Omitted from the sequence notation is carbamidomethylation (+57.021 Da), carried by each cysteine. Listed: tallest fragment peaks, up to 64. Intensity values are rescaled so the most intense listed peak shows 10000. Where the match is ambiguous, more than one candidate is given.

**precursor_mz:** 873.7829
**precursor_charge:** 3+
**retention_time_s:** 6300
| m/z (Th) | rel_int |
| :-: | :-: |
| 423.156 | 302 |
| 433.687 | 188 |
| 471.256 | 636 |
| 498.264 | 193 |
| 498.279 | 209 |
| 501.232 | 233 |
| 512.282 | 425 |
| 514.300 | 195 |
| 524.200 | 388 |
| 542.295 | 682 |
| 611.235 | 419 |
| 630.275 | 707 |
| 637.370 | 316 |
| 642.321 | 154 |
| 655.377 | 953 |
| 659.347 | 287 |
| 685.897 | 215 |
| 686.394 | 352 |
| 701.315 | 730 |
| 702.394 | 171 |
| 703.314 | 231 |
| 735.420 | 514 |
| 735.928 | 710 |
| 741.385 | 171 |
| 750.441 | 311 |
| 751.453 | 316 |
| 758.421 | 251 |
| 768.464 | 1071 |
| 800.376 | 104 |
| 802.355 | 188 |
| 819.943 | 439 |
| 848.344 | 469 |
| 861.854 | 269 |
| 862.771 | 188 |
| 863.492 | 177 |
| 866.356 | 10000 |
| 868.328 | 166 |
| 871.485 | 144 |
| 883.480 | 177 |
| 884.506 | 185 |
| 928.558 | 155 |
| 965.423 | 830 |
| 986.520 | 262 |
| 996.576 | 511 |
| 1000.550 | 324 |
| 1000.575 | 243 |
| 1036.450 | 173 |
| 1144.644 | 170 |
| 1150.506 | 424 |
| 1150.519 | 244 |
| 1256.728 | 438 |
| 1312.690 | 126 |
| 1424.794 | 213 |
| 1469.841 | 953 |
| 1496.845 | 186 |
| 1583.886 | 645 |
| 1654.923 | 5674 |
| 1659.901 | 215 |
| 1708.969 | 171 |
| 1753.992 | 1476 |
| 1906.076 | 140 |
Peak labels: 423.16 = y4, 524.20 = y5 +T, 611.24 = y6 +S, 866.36 = y9 +PAS, 965.42 = y10 +V, 1036.45 = y11 +A, 1150.51 = y12 +N, 471.26 = b5, 542.30 = b6 +A, 655.38 = b7 +L, 768.46 = b8 +L, 883.48 = b9 +D, 996.58 = b10 +L, 1256.73 = b12 +FL, 1469.84 = b14 +NV, 1583.89 = b15 +N, 1654.92 = b16 +A, 1753.99 = b17 +V, 802.36 = y9-CH4SO, 848.34 = y9-H2O, 637.37 = b7-H2O, 514.30 = a6, 501.23 = internal PASSTG
Peptide candidates: {"SAIAQALLDLFLNVNAVPASSTGEAM[Oxidation]": "high, 99%"}
Mods: oxidation on M26; Calculated mass: 2618.3262 Da; Intensity explained: 73%; Bond coverage: 14 of 25; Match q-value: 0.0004; Order not shown by the fragments: S1-Q5, F11-L12, N13-V14, P18-S20, G23-M26

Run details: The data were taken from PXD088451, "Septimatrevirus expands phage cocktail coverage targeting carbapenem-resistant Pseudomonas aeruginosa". The digestion used trypsin. The instrument used was timsTOF HT.